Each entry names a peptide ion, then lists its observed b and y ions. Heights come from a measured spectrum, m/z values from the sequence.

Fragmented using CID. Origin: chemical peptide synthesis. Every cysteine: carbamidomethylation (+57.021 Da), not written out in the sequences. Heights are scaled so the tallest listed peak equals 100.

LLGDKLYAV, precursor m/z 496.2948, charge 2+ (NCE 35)
| 189.123 | 7 | "y2",
| 227.175 | 27 | "b2",
| 284.197 | 2 | "b3",
| 352.187 | 3 | "y3",
| 383.211 | 1 | "y7^2",
| 399.224 | 3 | "b4",
| 437.755 | 15 | "b8^2",
| 439.753 | 3 | "y8^2",
| 465.271 | 1 | "y4",
| 527.319 | 2 | "b5",
| 593.366 | 2 | "y5",
| 640.403 | 4 | "b6",
| 708.393 | 2 | "y6",
| 765.414 | 100 | "y7",
| 803.466 | 17 | "b7",
| 874.503 | 27 | "b8",
| 878.498 | 4 | "y8"

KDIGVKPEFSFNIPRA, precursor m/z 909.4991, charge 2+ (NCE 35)
| 343.209 | 6 | "y3",
| 357.213 | 3 | "b3",
| 414.235 | 2 | "b4",
| 456.293 | 1 | "y4",
| 513.303 | 16 | "b5",
| 570.336 | 2 | "y5",
| 589.304 | 1 | "y10^2",
| 641.398 | 16 | "b6",
| 653.351 | 6 | "y11^2",
| 717.404 | 2 | "y6",
| 731.396 | 3 | "y13^2",
| 738.451 | 2 | "b7",
| 786.925 | 2 | "b14^2",
| 787.938 | 62 | "y14^2",
| 804.436 | 7 | "y7",
| 845.452 | 22 | "y15^2",
| 864.975 | 17 | "b15^2",
| 867.493 | 4 | "b8",
| 951.505 | 8 | "y8",
| 1014.562 | 2 | "b9",
| 1080.547 | 3 | "y9",
| 1101.594 | 1 | "b10",
| 1177.600 | 100 | "y10",
| 1248.662 | 1 | "b11",
| 1305.695 | 21 | "y11",
| 1362.705 | 2 | "b12",
| 1404.763 | 3 | "y12",
| 1461.785 | 4 | "y13",
| 1475.789 | 6 | "b13",
| 1574.869 | 2 | "y14"

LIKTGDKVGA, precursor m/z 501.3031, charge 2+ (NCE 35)
| 227.175 | 9 | "b2",
| 245.137 | 2 | "y5^2",
| 246.145 | 3 | "y3",
| 314.687 | 1 | "b6^2",
| 355.270 | 6 | "b3",
| 374.240 | 8 | "y4",
| 378.734 | 17 | "b7^2",
| 388.219 | 100 | "y8^2",
| 428.269 | 17 | "b8^2",
| 444.761 | 31 | "y9^2",
| 456.318 | 22 | "b4",
| 489.267 | 14 | "y5",
| 513.340 | 3 | "b5",
| 546.288 | 24 | "y6",
| 628.366 | 13 | "b6",
| 647.336 | 58 | "y7",
| 756.461 | 8 | "b7",
| 775.431 | 36 | "y8",
| 855.530 | 9 | "b8",
| 888.515 | 1 | "y9"

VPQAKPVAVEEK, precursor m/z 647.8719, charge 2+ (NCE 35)
| 276.155 | 7 | "y2",
| 325.187 | 2 | "b3",
| 396.224 | 9 | "b4",
| 405.198 | 4 | "y3",
| 504.266 | 1 | "y4",
| 510.298 | 2 | "b10^2",
| 524.319 | 12 | "b5",
| 549.811 | 13 | "y10^2",
| 574.819 | 3 | "b11^2",
| 575.304 | 6 | "y5",
| 598.338 | 100 | "y11^2",
| 621.372 | 3 | "b6",
| 720.440 | 3 | "b7",
| 771.425 | 47 | "y7",
| 791.477 | 3 | "b8",
| 890.546 | 8 | "b9",
| 899.520 | 11 | "y8",
| 970.557 | 14 | "y9",
| 1019.588 | 14 | "b10",
| 1098.615 | 7 | "y10",
| 1148.631 | 6 | "b11"

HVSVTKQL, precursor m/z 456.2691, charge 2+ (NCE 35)
| 212.121 | 1 | "b4^2",
| 237.135 | 74 | "b2",
| 260.160 | 16 | "y2",
| 324.167 | 4 | "b3",
| 326.692 | 2 | "b6^2",
| 388.255 | 5 | "y3",
| 390.722 | 21 | "b7^2",
| 423.235 | 7 | "b4",
| 489.303 | 7 | "y4",
| 524.283 | 14 | "b5",
| 588.372 | 5 | "y5",
| 652.378 | 77 | "b6",
| 675.404 | 100 | "y6",
| 774.472 | 15 | "y7"

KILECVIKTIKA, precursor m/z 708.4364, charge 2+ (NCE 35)
| 218.150 | 3 | "y2",
| 242.186 | 2 | "b2",
| 331.234 | 2 | "y3",
| 386.768 | 2 | "y7^2",
| 428.752 | 2 | "b7^2",
| 432.282 | 4 | "y4",
| 466.784 | 1 | "y8^2",
| 484.313 | 3 | "b4",
| 492.799 | 1 | "b8^2",
| 543.323 | 7 | "b9^2",
| 560.377 | 7 | "y5",
| 587.847 | 2 | "y10^2",
| 599.865 | 12 | "b10^2",
| 644.344 | 11 | "b5",
| 663.913 | 100 | "b11^2",
| 673.461 | 10 | "y6",
| 743.412 | 3 | "b6",
| 772.529 | 2 | "y7",
| 856.496 | 12 | "b7",
| 932.560 | 6 | "y8",
| 984.591 | 8 | "b8",
| 1061.602 | 5 | "y9",
| 1085.639 | 7 | "b9",
| 1174.686 | 9 | "y10",
| 1198.723 | 16 | "b10",
| 1287.771 | 5 | "y11"

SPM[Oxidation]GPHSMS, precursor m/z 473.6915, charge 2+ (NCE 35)
| 185.092 | 9 | "b2",
| 237.090 | 9 | "y2",
| 312.134 | 8 | "b6^2",
| 324.122 | 5 | "y3",
| 332.127 | 7 | "b3",
| 355.650 | 20 | "b7^2",
| 381.649 | 56 | "y7^2",
| 389.149 | 20 | "b4",
| 421.170 | 100 | "b8^2",
| 430.175 | 64 | "y8^2",
| 461.181 | 11 | "y4",
| 558.234 | 7 | "y5",
| 615.255 | 51 | "y6",
| 623.261 | 20 | "b6",
| 710.293 | 12 | "b7",
| 762.291 | 24 | "y7",
| 841.333 | 9 | "b8"

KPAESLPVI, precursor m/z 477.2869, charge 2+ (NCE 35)
| 226.155 | 4 | "b2",
| 231.170 | 7 | "y2",
| 328.223 | 76 | "y3",
| 362.205 | 53 | "b7^2",
| 411.740 | 51 | "b8^2",
| 426.235 | 10 | "b4",
| 441.307 | 7 | "y4",
| 513.267 | 4 | "b5",
| 528.339 | 3 | "y5",
| 626.351 | 88 | "b6",
| 657.382 | 2 | "y6",
| 723.404 | 8 | "b7",
| 728.419 | 2 | "y7",
| 822.472 | 100 | "b8"

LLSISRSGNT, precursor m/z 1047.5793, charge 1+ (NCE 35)
| 314.207 | 3 | "b3",
| 427.292 | 6 | "b4",
| 514.324 | 4 | "b5",
| 534.263 | 5 | "y5",
| 621.295 | 6 | "y6",
| 670.425 | 42 | "b6",
| 734.379 | 8 | "y7",
| 757.457 | 8 | "b7",
| 814.478 | 8 | "b8",
| 821.411 | 11 | "y8",
| 928.521 | 100 | "b9",
| 934.495 | 3 | "y9"

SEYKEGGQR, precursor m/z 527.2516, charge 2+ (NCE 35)
| 175.119 | 3 | "y1",
| 217.082 | 12 | "b2",
| 303.178 | 2 | "y2",
| 337.683 | 7 | "y6^2",
| 360.199 | 5 | "y3",
| 380.145 | 7 | "b3",
| 417.220 | 38 | "y4",
| 419.214 | 100 | "y7^2",
| 440.196 | 2 | "b8^2",
| 483.736 | 4 | "y8^2",
| 508.240 | 2 | "b4",
| 546.263 | 60 | "y5",
| 637.283 | 8 | "b5",
| 674.358 | 15 | "y6",
| 837.421 | 12 | "y7",
| 879.384 | 2 | "b8"

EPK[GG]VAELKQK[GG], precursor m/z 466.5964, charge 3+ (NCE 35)
| 235.124 | 4 | "b3^2",
| 259.158 | 6 | "y3^2",
| 261.156 | 33 | "y1",
| 315.700 | 71 | "y4^2",
| 380.222 | 12 | "y5^2",
| 384.698 | 14 | "b6^2",
| 389.214 | 26 | "y2",
| 415.740 | 54 | "y6^2",
| 441.240 | 7 | "b7^2",
| 505.287 | 3 | "b8^2",
| 517.309 | 100 | "y3",
| 568.309 | 30 | "b4",
| 569.317 | 21 | "b9^2",
| 586.343 | 6 | "y8^2",
| 630.393 | 67 | "y4",
| 634.870 | 3 | "y9^2",
| 639.346 | 1 | "b5",
| 759.436 | 29 | "y5",
| 768.389 | 2 | "b6",
| 830.473 | 6 | "y6"

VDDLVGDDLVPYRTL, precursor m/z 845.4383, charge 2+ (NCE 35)
| 330.130 | 4 | "b3",
| 443.214 | 18 | "b4",
| 488.777 | 10 | "y8^2",
| 542.282 | 14 | "b5",
| 599.304 | 2 | "b6",
| 649.367 | 22 | "y5",
| 680.877 | 8 | "y12^2",
| 714.330 | 29 | "b7",
| 729.367 | 25 | "b13^2",
| 738.391 | 25 | "y13^2",
| 748.435 | 100 | "y6",
| 779.891 | 14 | "b14^2",
| 795.904 | 22 | "y14^2",
| 829.357 | 16 | "b8",
| 861.519 | 8 | "y7",
| 942.441 | 51 | "b9",
| 976.546 | 16 | "y8",
| 1041.510 | 10 | "b10",
| 1091.573 | 10 | "y9",
| 1138.563 | 4 | "b11",
| 1148.595 | 51 | "y10",
| 1247.663 | 14 | "y11",
| 1457.727 | 2 | "b13",
| 1475.774 | 10 | "y13"

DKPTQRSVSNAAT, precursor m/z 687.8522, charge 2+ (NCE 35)
| 244.129 | 3 | "b2",
| 456.749 | 2 | "b8^2",
| 517.765 | 1 | "y10^2",
| 557.286 | 19 | "b10^2",
| 562.283 | 4 | "y6",
| 566.291 | 30 | "y11^2",
| 570.288 | 4 | "b5",
| 592.805 | 23 | "b11^2",
| 628.323 | 100 | "b12^2",
| 630.339 | 45 | "y12^2",
| 649.315 | 4 | "y7",
| 726.389 | 3 | "b6",
| 805.416 | 10 | "y8",
| 912.490 | 13 | "b8",
| 933.475 | 3 | "y9",
| 999.522 | 3 | "b9",
| 1034.522 | 3 | "y10",
| 1113.565 | 2 | "b10",
| 1131.575 | 42 | "y11"

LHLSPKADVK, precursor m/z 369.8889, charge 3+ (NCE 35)
| 147.113 | 3 | "y1",
| 246.181 | 38 | "y2",
| 251.150 | 14 | "b2",
| 329.200 | 2 | "y6^2",
| 429.258 | 7 | "y8^2",
| 432.245 | 100 | "y4",
| 451.266 | 2 | "b4",
| 481.277 | 1 | "b9^2",
| 497.788 | 9 | "y9^2"